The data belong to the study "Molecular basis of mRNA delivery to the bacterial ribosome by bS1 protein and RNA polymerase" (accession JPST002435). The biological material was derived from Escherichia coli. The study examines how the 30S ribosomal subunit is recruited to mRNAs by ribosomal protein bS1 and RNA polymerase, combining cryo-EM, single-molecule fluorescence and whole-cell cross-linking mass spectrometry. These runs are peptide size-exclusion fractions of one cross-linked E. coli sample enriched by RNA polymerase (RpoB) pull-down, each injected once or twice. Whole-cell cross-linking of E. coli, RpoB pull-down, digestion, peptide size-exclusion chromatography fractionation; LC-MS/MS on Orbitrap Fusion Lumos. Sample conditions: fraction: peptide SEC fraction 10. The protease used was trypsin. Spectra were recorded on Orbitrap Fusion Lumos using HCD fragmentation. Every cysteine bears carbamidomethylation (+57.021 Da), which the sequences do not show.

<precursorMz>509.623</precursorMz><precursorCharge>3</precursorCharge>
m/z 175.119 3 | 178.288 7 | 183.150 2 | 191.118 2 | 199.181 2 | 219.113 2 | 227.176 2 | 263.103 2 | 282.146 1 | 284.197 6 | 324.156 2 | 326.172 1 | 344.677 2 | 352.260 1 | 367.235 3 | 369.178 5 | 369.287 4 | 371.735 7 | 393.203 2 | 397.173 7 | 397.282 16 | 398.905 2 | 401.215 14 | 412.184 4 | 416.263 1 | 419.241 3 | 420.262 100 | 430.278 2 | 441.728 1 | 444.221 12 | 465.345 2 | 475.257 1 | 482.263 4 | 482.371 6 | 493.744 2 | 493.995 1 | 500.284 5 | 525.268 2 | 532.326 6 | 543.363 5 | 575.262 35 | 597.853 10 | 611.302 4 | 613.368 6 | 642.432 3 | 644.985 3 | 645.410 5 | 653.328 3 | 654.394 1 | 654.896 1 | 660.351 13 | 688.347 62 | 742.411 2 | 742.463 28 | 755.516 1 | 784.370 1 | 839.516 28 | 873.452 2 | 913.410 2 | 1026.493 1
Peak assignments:
420.262 y7(2+)
688.347 b6
575.262 b5
839.516 y7
742.463 y6
660.351 a6
444.221 b4
371.735 y6(2+)
532.326 y4
645.410 y5
419.241 y3
175.119 y1
227.176 LL internal
199.181 LL-28 internal
393.203 b7(2+)
344.677 b6(2+)
441.728 b8(2+)
Peptide: RTADMIPPLLFPR [99%]
Modified residues: none | Theoretical neutral mass: 1525.8439 Da | Share of listed intensity explained: 67% | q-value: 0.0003 | Organism: Escherichia coli | Precursor neutral mass: 1525.847 Da | Order not fixed by the main ion series: R1-D4, F11-P12